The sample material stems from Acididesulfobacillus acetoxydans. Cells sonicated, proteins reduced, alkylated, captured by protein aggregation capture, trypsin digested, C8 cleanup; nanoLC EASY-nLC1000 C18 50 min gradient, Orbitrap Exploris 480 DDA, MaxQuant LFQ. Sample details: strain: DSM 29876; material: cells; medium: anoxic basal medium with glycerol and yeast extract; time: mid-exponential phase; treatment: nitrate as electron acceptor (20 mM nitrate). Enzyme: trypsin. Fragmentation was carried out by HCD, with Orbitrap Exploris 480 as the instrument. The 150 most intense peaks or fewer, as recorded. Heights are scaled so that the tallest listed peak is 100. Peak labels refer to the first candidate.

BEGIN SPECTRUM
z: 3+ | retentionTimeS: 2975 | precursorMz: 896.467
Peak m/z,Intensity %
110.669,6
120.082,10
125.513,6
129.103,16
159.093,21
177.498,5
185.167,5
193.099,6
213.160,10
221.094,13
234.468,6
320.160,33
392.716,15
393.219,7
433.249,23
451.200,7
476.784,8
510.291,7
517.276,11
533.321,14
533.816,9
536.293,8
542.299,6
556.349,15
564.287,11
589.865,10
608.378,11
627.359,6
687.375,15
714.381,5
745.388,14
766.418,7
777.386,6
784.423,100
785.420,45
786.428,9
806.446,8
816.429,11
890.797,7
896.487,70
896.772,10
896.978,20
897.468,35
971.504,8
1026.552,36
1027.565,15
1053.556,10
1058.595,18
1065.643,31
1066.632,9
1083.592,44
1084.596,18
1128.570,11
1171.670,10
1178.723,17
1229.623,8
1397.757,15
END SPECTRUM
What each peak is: 129.103 y1-H2O, 159.093 W immonium, 185.167 int(VL-CO), 193.099 a2, 213.160 int(VL), 221.094 b2, 320.160 b3, 392.716 y7^2, 393.219 y7^2 isotope, 433.249 b4, 536.293 a5, 564.287 b5, 608.378 int(PVGQLL), 687.375 y6, 766.418 y7-H2O, 784.423 y7, 785.420 y7 isotope, 786.428 y7 2nd isotope, 890.797 precursor-NH3^3, 1053.556 y9-H2O, 1058.595 b10, 1128.570 y10, 1171.670 b11, 1229.623 y11
Interpretation: GYVLMPVGQLLSEATGTWPPESNLK
Confidence: good
Modifications: none; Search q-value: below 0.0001; Organism: Acididesulfobacillus acetoxydans; Measured neutral mass: 2686.379 Da; Order not fixed by the main ion series: G1-Y2, P6-L10, S12-A14, G16-W18, P20-K25
Likely co-fragmented peptide: KISQVPELGIILGSGLGPLAEVVENR (3+, m/z 896.85): 517.276 y4, 556.349 b5, 745.388 y6, 816.429 y7, 1065.643 b10, 1083.592 y10, 1178.723 b11